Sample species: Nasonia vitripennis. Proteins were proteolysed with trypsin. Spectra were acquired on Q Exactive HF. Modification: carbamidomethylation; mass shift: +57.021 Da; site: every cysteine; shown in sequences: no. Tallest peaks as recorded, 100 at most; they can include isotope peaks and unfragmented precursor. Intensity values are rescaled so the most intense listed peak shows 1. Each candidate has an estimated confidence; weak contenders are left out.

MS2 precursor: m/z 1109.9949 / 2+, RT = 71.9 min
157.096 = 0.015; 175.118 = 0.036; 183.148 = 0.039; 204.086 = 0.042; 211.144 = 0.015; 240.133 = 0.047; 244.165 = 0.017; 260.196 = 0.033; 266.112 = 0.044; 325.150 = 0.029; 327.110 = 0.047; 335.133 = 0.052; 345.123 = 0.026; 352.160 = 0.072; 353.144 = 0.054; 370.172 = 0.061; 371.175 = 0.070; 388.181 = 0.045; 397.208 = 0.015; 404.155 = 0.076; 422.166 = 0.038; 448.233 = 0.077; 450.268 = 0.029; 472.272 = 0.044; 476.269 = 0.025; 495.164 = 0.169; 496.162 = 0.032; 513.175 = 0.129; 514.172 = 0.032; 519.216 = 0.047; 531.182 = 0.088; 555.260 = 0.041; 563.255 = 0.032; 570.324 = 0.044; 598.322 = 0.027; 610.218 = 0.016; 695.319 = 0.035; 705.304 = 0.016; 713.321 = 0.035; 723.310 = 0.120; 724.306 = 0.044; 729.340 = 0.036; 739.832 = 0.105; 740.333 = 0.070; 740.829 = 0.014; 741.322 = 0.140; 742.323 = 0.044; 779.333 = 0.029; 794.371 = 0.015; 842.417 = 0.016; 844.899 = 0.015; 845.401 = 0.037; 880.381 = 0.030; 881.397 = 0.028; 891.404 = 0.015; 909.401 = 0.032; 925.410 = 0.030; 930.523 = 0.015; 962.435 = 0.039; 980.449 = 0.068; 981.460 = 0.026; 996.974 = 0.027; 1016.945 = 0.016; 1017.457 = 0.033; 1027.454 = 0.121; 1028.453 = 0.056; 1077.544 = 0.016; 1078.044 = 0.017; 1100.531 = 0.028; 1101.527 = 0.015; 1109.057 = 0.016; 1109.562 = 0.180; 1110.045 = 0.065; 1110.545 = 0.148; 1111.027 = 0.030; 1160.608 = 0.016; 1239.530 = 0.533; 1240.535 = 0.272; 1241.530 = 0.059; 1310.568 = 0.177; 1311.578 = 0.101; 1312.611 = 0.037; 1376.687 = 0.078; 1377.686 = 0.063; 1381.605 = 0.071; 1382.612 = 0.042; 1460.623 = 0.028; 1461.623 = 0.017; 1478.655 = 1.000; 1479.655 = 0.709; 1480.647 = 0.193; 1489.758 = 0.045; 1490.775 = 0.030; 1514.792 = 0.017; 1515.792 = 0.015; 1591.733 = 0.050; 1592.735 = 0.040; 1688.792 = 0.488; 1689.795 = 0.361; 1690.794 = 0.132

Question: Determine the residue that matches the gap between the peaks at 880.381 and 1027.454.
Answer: Between the peaks lies a gap of 147.073, matching phenylalanine (F), for which the residue mass is 147.068.

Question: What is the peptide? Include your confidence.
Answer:
  EGPSCPLPAAPDFTSEDCLR (0.99)

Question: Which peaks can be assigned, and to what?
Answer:
175.12  y1
448.23  y3
563.26  y4
779.33  y6
880.38  y7
1027.45  y8
1239.53  y10
1310.57  y11
1381.61  y12
1478.66  y13
739.83  y13++
1591.73  y14
1688.79  y15
844.90  y15++
531.18  b5
741.32  b7
980.45  b10
266.11  b3-H2O
353.14  b4-H2O
513.18  b5-H2O
723.31  b7-H2O
891.40  b9-H2O
962.44  b10-H2O
183.15  PL-CO internal
211.14  PL internal
240.13  PAA internal
327.11  PSC-H2O internal
345.12  PSC internal
371.18  CPL internal
450.27  PLPAA internal
555.26  PSCPL internal
724.31  b7-H2O 13C
740.33  y13++ 13C
740.83  y13++ 13C2
742.32  b7 13C
981.46  b10 13C
1028.45  y8 13C
1240.54  y10 13C
1241.53  y10 13C2
1311.58  y11 13C
1382.61  y12 13C
1479.66  y13 13C
1480.65  y13 13C2
1592.74  y14 13C
1689.80  y15 13C
1690.79  y15 13C2

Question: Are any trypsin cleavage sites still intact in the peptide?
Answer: The peptide contains none.

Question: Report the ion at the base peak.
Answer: m/z: 1478.655 | Ion: y13 | Description: the last 13 residues (PAAPDFTSEDCLR), charge 1+